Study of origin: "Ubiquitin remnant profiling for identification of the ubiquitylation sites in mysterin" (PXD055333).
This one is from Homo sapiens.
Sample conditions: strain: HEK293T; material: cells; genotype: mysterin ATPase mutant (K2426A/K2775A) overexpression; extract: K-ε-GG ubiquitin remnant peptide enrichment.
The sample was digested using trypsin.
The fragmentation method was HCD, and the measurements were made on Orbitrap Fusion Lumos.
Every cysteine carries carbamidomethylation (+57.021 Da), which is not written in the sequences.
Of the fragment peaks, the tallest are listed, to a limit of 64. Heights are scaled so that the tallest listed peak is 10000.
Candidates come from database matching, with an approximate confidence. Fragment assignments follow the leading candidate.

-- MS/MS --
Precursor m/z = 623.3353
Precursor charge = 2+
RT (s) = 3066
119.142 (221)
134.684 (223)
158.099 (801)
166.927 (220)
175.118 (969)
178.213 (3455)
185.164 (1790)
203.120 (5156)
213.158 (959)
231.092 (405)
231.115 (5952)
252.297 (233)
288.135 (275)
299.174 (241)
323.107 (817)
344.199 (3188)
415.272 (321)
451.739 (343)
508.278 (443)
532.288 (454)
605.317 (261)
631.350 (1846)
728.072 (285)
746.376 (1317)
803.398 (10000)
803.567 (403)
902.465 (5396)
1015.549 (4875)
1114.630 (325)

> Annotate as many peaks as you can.
y1 at 175.118; y4 at 631.350; y5 at 746.376; y6 at 803.398; y7 at 902.465; y7²⁺ at 451.739; y8 at 1015.549; y8²⁺ at 508.278; b2 at 231.115; b3 at 344.199; a2 at 203.120; int VL-CO at 185.164; int VL at 213.158

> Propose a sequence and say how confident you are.
MVLVGDVK(+114.04)DR
Match confidence: 99%
Alternative assignments: nothing close

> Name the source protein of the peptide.
Ribose-phosphate pyrophosphokinase 1 (PRPS1, P60891), residues 205 to 214; it is shared, with other genes numbering 1.

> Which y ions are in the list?
y1, y4, y5, y6, y7 and y8.